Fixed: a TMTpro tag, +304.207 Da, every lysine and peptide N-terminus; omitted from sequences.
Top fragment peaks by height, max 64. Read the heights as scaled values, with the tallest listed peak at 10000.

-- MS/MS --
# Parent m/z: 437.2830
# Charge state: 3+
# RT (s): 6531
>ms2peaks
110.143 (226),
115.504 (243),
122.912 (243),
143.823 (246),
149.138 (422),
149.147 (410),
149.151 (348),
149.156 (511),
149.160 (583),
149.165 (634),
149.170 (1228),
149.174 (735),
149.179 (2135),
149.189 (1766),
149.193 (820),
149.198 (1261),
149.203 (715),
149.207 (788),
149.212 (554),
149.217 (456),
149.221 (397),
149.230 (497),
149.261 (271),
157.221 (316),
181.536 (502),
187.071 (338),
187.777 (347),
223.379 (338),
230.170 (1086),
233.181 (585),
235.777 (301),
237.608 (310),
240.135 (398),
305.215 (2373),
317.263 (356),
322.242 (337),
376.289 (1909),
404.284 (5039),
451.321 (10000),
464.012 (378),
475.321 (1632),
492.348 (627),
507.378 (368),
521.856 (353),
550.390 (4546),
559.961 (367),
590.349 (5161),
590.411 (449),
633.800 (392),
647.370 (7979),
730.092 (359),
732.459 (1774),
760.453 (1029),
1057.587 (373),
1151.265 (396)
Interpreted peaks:
y1 +K	451.321
y2 +V	550.390
b1 +V	404.284
b2 +A	475.321
b3 +D	590.349
b4 +G	647.370
b5 +L	760.453
a1	376.289
a5	732.459
AD internal	187.071
intact tag	305.215
Plausible peptides:
1) VADGLVK (prob. 98%)
Mass error: +0.7 ppm
Precursor neutral mass: 1308.827 Da

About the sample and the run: Sample organism: Mus musculus. The study asks whether chronic fluoxetine treatment in young adulthood changes the synaptic proteome of the cerebral cortex in the Ts65Dn Down syndrome mouse model compared with euploid littermates. Male trisomic and euploid mice received fluoxetine or water from 28 to 88 days of age (4 per group), and synaptic fractions were compared by multiplexed quantitative proteomics. Sample conditions: strain: Ts65Dn x B6C3F1 offspring; material: cerebral cortex synaptic fraction; extract: Triton-insoluble synaptic fraction. Protease for the digest: trypsin. The data come from Orbitrap Fusion.